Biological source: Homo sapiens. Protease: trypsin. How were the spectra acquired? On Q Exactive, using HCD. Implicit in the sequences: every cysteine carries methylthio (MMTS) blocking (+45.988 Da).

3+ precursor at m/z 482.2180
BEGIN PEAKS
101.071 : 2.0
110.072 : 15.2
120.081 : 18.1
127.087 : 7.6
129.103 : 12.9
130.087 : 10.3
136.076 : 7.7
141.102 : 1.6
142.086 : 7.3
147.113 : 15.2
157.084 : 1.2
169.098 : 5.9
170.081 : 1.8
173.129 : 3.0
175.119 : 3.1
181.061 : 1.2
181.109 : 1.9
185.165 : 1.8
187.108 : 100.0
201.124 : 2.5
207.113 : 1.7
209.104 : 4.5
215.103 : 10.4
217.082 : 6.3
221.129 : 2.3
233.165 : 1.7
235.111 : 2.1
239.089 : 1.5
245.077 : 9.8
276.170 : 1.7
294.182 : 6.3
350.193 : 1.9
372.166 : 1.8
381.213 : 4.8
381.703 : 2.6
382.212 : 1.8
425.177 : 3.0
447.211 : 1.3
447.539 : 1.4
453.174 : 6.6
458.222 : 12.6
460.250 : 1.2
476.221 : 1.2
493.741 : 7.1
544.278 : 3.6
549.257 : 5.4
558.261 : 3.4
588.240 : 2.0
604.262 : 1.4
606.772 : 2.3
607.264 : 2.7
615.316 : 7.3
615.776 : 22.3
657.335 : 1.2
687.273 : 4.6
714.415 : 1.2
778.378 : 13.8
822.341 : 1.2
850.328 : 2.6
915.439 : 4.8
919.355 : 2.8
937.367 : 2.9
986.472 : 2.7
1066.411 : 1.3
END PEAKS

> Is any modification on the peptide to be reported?
Nope.

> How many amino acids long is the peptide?
The peptide is 12 residues long.

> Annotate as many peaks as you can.
- y1 +K, 147.113
- y2 +F, 294.182
- y3 +S, 381.213
- y4 +Y, 544.278
- y5 +A, 615.316
- y6 +Y, 778.378
- y7 +H, 915.439
- y7²⁺, 458.222
- y8 +A, 986.472
- y8²⁺, 493.741
- y9²⁺ +E, 558.261
- y10²⁺ +D, 615.776
- b2 +DV, 215.103
- y1-H2O, 129.103
- y1-NH3, 130.087
- y2-H2O, 276.170
- y9-H2O²⁺, 549.257
- y10-H2O²⁺, 606.772
- y10-NH3²⁺, 607.264
- a2, 187.108
- internal-AH-CO, 181.109
- internal-AH, 209.104
- internal-DE-CO, 217.082
- internal-DE, 245.077
- internal-AHY, 372.166
- internal-DEAH, 453.174
- immonium H, 110.072
- immonium F, 120.081
- immonium Y, 136.076

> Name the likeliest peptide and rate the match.
#1 DVDEAHYAYSFK (prob. 99%)

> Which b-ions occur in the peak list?
b2.

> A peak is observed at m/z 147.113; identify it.
At m/z 147.113: y1, corresponding to the last residue (K), charge 1+.

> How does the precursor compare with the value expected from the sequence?
+1.0 ppm, based on a calculated m/z of 482.2175.

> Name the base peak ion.
The peak at m/z 187.108 is the ion a2, which here means the first 2 residues (DV), charge 1+, minus CO.